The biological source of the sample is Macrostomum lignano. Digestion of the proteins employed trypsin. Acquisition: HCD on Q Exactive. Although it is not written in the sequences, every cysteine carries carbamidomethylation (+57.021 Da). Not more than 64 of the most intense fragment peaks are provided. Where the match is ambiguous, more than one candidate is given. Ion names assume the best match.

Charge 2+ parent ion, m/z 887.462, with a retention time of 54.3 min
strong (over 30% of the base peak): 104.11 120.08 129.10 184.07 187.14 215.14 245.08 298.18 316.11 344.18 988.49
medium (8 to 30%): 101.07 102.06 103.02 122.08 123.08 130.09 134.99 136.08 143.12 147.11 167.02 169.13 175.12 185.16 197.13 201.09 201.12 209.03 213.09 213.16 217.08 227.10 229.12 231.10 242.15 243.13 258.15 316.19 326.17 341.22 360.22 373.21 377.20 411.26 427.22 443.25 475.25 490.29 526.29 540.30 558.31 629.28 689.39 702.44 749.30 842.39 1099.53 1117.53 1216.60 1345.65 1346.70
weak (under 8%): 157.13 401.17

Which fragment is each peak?
m/z 147.11: y1 +K
m/z 360.22: y3 +NV
m/z 475.25: y4 +D
m/z 689.39: y6 +TI
m/z 988.49: y9 +PSD
m/z 1117.53: y10 +E
m/z 1216.60: y11 +V
m/z 1345.65: y12 +E
m/z 215.14: b2 +TI
m/z 316.19: b3 +T
m/z 558.31: b5 +LE
m/z 129.10: y1-H2O
m/z 130.09: y1-NH3
m/z 1099.53: y10-H2O
m/z 197.13: b2-H2O
m/z 298.18: b3-H2O
m/z 411.26: b4-H2O
m/z 540.30: b5-H2O
m/z 187.14: a2
m/z 326.17: VEP internal
m/z 344.18: TLE internal
m/z 401.17: PSDT internal
m/z 443.25: TLEV internal
m/z 629.28: PSDTID internal
m/z 102.06: immonium E

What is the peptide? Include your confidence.
TITLEVEPSDTIDNVK, secure, 99%

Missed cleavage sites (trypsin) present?
None.

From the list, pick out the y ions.
y1, y3, y4, y6, y9, y10, y11 and y12.

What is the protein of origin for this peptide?
Ubiquitin-like domain-containing protein (BOX15_Mlig001135g1, A0A267GWY9), residues 12 to 27 (shared; other genes: 14).